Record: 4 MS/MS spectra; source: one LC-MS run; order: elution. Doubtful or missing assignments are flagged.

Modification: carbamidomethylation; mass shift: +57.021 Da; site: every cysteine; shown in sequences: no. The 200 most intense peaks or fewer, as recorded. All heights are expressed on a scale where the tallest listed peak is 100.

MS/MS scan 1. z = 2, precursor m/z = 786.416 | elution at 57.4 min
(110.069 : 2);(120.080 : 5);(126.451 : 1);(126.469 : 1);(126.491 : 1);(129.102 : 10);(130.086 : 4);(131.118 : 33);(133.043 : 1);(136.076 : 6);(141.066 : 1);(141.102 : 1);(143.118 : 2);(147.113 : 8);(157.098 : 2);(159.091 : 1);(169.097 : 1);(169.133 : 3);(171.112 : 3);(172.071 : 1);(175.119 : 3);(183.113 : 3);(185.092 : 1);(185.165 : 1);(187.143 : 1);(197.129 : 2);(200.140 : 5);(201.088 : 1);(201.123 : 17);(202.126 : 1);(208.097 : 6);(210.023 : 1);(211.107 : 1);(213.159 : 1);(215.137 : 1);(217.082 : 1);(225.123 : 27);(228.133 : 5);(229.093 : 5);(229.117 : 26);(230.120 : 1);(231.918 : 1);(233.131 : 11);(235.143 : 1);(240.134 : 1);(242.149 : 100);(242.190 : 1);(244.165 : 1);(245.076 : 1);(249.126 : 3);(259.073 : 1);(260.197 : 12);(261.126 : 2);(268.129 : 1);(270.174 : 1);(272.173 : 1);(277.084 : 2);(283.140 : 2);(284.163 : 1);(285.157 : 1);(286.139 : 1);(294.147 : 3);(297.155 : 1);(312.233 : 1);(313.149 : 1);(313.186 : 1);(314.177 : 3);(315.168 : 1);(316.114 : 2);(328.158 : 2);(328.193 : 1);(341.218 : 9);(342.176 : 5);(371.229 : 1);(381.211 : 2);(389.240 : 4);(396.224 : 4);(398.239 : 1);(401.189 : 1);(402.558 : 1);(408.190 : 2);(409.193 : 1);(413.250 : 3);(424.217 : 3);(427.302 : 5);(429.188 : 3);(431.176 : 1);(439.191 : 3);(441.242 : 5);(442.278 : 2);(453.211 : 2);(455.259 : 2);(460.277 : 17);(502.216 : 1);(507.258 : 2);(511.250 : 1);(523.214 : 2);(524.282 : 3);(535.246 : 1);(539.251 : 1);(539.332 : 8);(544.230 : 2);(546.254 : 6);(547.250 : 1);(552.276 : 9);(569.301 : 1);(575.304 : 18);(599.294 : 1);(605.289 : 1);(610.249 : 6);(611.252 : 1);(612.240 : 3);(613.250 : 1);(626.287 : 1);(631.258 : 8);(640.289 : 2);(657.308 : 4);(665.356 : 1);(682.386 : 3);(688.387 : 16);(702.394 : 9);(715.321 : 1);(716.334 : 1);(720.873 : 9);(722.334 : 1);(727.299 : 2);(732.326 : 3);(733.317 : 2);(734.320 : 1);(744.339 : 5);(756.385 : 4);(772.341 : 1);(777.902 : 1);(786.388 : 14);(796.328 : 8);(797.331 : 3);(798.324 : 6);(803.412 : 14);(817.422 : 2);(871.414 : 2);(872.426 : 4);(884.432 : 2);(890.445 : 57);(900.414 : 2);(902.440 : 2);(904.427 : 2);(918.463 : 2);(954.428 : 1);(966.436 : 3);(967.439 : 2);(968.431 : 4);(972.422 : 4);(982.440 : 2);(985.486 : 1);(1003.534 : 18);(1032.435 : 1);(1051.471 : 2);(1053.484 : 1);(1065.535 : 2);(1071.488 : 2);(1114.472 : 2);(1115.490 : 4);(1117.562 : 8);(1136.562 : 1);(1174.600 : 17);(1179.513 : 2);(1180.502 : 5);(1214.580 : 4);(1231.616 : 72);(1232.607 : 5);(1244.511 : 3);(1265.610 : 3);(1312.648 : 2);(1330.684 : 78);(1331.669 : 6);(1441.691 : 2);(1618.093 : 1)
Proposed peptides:
1. LQVGGNISDIDAEIK [0.99]
Assignments: 129.102 y1-H2O, 130.086 y1-NH3, 147.113 y1, 157.098 internal-VG, 172.071 internal-GN, 183.113 internal-IS-H2O, 200.140 internal-QV-CO, 201.088 internal-AE, 201.123 internal-IS, 202.126 internal-IS 13C, 225.123 b2-NH3, 228.133 internal-QV, 229.093 internal-GGN, 229.117 internal-DI, 230.120 internal-DI 13C, 242.149 b2, 260.197 y2, 285.157 internal-QVG, 297.155 internal-NIS-H2O, 315.168 internal-NIS, 316.114 internal-DAE, 341.218 b3, 342.176 internal-QVGG, 371.229 y3-H2O, 381.211 b4-NH3, 389.240 y3, 398.239 b4, 431.176 internal-SDID, 455.259 b5, 460.277 y4, 552.276 b6-NH3, 569.301 b6, 575.304 y5, 665.356 b7-NH3, 682.386 b7, 688.387 y6, 720.873 y14-H2O^2+, 777.902 prec-NH3^2+, 803.412 y7, 872.426 y8-H2O, 890.445 y8, 1003.534 y9, 1117.562 y10, 1174.600 y11, 1214.580 y12-NH3, 1231.616 y12, 1312.648 b13, 1330.684 y13

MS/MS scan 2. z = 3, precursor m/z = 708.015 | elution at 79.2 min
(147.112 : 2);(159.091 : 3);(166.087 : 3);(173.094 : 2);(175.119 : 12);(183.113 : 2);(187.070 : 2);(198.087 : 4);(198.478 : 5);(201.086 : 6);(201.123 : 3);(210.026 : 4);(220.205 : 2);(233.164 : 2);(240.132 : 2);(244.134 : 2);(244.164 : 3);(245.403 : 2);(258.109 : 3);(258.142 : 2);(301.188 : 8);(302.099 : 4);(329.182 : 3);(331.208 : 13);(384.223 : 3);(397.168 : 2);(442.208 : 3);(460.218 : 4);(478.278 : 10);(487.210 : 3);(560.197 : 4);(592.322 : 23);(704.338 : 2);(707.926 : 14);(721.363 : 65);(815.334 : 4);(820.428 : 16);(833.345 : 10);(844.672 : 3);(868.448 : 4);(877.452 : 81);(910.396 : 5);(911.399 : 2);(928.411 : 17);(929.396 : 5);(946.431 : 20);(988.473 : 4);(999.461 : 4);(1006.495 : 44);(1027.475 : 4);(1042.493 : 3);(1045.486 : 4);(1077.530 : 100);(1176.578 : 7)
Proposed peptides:
1. GTGLMSGNN(deam)LVAEGVENFGVR [0.60]
2. GTGLMSGN(deam)NLVAEGVENFGVR [0.40]
These differ only in where the modification sits.
Assignments, assuming the first: 173.094 internal-AE-CO, 175.119 y1, 187.070 internal-EG, 198.087 b3-H2O, 201.086 internal-AE, 258.109 internal-AEG, 301.188 a4, 329.182 b4, 331.208 y3, 442.208 b5-H2O, 460.218 b5, 478.278 y4, 592.322 y5, 704.338 y6-NH3, 721.363 y6, 815.334 b9-H2O, 820.428 y7, 833.345 b9, 877.452 y8, 928.411 b10-H2O, 929.396 b10-NH3, 946.431 b10, 988.473 y9-H2O, 1006.495 y9, 1045.486 b11, 1077.530 y10

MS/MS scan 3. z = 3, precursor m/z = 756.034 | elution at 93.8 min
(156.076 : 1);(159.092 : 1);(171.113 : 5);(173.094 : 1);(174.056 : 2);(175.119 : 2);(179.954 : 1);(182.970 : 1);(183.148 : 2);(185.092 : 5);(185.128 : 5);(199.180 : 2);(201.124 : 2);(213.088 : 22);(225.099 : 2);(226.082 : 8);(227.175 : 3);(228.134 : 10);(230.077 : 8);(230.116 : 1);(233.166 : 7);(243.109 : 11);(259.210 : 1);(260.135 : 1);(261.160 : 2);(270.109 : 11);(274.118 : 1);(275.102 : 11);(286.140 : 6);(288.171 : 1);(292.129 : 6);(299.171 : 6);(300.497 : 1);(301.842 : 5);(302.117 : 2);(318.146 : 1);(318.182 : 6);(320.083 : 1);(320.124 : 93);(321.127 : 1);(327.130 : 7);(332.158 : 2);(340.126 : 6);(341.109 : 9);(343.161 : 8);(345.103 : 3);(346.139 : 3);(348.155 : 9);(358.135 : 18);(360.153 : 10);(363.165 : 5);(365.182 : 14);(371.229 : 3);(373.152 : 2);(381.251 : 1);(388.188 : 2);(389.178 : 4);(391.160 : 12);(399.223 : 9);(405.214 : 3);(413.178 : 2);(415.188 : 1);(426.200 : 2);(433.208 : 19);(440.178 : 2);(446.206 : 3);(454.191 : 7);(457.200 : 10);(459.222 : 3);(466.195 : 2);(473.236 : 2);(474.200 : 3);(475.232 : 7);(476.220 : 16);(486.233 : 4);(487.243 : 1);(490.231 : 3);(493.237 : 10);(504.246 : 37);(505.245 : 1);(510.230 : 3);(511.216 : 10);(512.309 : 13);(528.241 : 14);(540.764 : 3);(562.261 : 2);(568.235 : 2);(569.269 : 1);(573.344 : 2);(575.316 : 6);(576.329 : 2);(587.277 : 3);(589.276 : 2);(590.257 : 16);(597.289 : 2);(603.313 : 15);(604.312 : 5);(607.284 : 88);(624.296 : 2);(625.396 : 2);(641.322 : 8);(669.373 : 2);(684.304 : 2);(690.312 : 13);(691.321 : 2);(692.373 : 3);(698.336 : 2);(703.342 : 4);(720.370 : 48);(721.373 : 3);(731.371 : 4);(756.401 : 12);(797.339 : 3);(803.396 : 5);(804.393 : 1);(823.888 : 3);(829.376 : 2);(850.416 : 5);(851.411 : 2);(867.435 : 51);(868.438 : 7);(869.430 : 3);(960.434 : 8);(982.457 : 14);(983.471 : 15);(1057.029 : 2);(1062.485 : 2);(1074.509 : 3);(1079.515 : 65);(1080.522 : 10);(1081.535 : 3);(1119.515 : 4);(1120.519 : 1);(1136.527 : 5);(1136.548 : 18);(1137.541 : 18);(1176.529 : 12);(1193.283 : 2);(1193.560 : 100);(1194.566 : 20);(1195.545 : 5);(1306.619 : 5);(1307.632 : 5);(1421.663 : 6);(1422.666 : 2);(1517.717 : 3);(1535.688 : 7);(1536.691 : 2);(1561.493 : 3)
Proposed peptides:
1. DGFIAVQNDLGGPDFLNQW(diox)K [0.90]
Assignments: 159.092 imm(W), 171.113 internal-AV, 185.092 internal-PD-CO, 185.128 internal-IA, 213.088 internal-PD, 228.134 internal-VQ, 230.077 internal-ND, 233.166 internal-FI-CO, 243.109 internal-QN, 261.160 internal-FI, 270.109 internal-GPD, 286.140 internal-DLG, 292.129 a3, 299.171 internal-AVQ, 302.117 b3-H2O, 318.182 internal-GFI, 320.124 b3, 321.127 b3 13C, 327.130 internal-GGPD, 343.161 internal-NDL, 348.155 y2-NH3, 358.135 internal-QND, 360.153 internal-PDF, 365.182 y2, 405.214 a4, 433.208 b4, 457.200 internal-VQND, 473.236 internal-PDFL, 475.232 y3-H2O, 476.220 y3-NH3, 486.233 b5-H2O, 490.231 internal-DFLN, 493.237 y3, 504.246 b5, 505.245 b5 13C, 575.316 a6, 589.276 y4-H2O, 590.257 y4-NH3, 597.289 y10^2+, 603.313 b6, 604.312 b6 13C, 607.284 y4, 703.342 y5-NH3, 720.370 y5, 721.373 y5 13C, 731.371 b7, 850.416 y6-NH3, 867.435 y6, 868.438 y6 13C, 960.434 b9, 982.457 y7, 1062.485 y8-NH3, 1079.515 y8, 1080.522 y8 13C, 1081.535 y8 13C2, 1119.515 y9-NH3, 1120.519 y9-NH3 13C, 1136.527 y9, 1176.529 y10-NH3, 1193.560 y10, 1194.566 y10 13C, 1421.663 y12, 1422.666 y12 13C, 1517.717 y13-H2O, 1535.688 y13, 1536.691 y13 13C

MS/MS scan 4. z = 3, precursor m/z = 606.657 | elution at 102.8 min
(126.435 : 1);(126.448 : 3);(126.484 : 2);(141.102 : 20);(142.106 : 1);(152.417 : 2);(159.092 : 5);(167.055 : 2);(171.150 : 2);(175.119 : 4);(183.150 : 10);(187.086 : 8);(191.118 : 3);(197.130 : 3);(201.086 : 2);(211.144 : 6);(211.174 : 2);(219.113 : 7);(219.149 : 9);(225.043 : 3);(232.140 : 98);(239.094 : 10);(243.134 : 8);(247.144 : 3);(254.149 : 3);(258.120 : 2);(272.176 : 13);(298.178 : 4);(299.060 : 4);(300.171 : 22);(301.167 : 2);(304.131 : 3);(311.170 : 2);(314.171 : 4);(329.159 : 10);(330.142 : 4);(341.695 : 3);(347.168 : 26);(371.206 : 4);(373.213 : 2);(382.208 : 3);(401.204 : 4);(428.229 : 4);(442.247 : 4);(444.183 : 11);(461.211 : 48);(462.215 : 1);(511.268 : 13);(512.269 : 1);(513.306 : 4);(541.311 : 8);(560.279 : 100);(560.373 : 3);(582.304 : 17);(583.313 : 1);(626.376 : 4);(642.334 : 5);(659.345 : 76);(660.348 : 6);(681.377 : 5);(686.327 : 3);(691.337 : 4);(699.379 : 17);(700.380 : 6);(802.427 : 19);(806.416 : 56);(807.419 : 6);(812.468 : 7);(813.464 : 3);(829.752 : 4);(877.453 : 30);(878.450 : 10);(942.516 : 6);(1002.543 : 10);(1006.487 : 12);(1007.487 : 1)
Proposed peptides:
1. LWAAVSALEAFVVNN(deam)GR [0.99]
Assignments: 159.092 imm(W), 175.119 y1, 191.118 internal-AF-CO, 201.086 internal-EA, 219.113 internal-AF, 219.149 internal-FV-CO, 232.140 y2, 243.134 internal-LE, 247.144 internal-FV, 272.176 a2, 300.171 b2, 314.171 internal-ALE, 329.159 y3-H2O, 330.142 y3-NH3, 347.168 y3, 371.206 b3, 401.204 internal-SALE, 428.229 internal-WAAV, 442.247 b4, 444.183 y4-NH3, 461.211 y4, 462.215 y4 13C, 541.311 b5, 560.279 y5, 659.345 y6, 660.348 y6 13C, 681.377 b7-H2O, 699.379 b7, 700.380 b7 13C, 806.416 y7, 807.419 y7 13C, 812.468 b8, 877.453 y8, 878.450 y8 13C, 1006.487 y9, 1007.487 y9 13C

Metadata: The sample under study is from Sordaria macrospora. Sample details: strain: R19027 (wild type); genotype: wild type; genome: PRJNA391581; material: mycelium; time: 7 days; medium: BMM liquid medium; method: trypsin digestion, pH 8. The proteins were cleaved with trypsin.